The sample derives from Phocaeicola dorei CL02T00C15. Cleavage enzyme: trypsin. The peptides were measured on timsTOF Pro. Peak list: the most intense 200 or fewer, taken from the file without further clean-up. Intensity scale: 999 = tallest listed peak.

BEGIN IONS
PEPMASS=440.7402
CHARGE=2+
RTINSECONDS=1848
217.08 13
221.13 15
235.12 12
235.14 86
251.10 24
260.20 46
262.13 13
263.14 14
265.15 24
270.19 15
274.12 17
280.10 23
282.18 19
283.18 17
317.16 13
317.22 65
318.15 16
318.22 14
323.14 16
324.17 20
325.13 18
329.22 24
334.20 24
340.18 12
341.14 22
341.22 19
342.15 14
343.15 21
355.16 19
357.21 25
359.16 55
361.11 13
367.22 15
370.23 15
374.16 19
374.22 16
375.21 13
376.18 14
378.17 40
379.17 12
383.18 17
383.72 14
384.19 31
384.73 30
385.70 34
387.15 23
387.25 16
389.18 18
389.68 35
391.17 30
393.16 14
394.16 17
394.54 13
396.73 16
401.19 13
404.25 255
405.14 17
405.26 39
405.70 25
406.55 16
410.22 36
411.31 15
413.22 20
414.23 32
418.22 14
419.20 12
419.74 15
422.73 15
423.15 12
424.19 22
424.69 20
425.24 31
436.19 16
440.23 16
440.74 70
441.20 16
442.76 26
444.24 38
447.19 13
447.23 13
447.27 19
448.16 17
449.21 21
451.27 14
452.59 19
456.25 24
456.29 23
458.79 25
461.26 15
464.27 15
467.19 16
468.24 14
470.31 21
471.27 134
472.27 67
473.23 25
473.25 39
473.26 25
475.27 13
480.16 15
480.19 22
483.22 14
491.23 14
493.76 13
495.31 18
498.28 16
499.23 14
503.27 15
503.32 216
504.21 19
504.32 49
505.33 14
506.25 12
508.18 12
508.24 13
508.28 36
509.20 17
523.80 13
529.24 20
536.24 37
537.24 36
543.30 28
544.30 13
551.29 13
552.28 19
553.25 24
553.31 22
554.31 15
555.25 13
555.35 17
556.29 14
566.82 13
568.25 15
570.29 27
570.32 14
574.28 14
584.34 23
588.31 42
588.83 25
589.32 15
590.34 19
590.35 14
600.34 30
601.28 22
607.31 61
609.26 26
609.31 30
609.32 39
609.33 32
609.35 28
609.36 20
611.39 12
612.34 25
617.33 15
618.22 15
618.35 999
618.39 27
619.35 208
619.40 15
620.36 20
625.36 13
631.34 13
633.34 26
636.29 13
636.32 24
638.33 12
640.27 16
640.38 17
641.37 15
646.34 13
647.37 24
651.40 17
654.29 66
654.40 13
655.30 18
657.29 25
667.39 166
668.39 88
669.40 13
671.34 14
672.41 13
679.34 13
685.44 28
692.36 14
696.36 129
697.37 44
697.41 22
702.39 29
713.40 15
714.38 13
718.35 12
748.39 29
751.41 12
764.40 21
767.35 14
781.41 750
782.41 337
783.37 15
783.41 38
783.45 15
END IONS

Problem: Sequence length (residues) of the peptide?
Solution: Peptide length = 8 residues.

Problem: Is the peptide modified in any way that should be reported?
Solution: No modifications to list.

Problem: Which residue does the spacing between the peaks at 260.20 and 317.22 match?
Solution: The gap equals 57.02 and corresponds to glycine (G), which has a residue mass of 57.02.

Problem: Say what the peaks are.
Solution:
260.20: y2 +LK
317.22: y3 +G
404.25: y4 +S
503.32: y5 +V
618.35: y6 +D
781.41: y7 +Y
378.17: b3 +VYD
600.34: y6-H2O
235.14: a2
440.74: p^2
357.21: internal VSGL
359.16: internal DVSG
379.17: b3+i
405.26: y4+i
504.32: y5+i
505.33: y5+2i
619.35: y6+i
620.36: y6+2i
782.41: y7+i
783.41: y7+2i

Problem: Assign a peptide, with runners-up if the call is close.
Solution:
- VYDVSGLK (prob. 99%)